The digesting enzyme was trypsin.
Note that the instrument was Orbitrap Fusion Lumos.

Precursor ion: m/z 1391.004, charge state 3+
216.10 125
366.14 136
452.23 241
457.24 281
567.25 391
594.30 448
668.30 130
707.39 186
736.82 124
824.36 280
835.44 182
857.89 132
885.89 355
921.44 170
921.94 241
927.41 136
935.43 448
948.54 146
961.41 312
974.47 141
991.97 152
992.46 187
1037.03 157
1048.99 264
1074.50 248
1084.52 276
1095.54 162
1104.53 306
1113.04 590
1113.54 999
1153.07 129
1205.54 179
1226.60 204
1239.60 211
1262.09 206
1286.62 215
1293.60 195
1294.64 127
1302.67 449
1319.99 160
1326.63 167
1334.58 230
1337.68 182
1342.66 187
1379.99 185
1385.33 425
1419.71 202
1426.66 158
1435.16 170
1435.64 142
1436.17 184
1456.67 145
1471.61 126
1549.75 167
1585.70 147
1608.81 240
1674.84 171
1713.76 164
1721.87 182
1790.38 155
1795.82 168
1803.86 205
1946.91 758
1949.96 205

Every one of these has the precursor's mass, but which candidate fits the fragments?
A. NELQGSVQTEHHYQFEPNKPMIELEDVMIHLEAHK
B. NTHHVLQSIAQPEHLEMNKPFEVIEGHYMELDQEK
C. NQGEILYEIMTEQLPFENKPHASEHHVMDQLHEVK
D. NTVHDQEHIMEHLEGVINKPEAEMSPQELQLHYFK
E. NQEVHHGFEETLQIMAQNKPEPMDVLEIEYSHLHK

Chosen: D (NTVHDQEHIMEHLEGVINKPEAEMSPQELQLHYFK). The b and y ion matches total 0 for A, 3 for B, 0 for C, 23 for D and 0 for E.

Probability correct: 99%
Ion assignments: 457.24: y3; 594.30: y4; 707.39: y5; 835.44: y6; 948.54: y7; 1302.67: y10; 1946.91: y16; 216.10: b2; 452.23: b4; 567.25: b5; 824.36: b7; 961.41: b8; 1074.50: b9; 1205.54: b10; 1334.58: b11; 1471.61: b12; 1713.76: b14; 885.89: b15²⁺; 935.43: b16²⁺; 991.97: b17²⁺; 1048.99: b18²⁺; 1113.04: b19²⁺; 1435.16: b25²⁺; 1104.53: b19-NH3²⁺; 1153.07: b20-NH3²⁺; 1426.66: b25-NH3²⁺; 1385.33: p-NH3³⁺; 1113.54: b19²⁺ iso1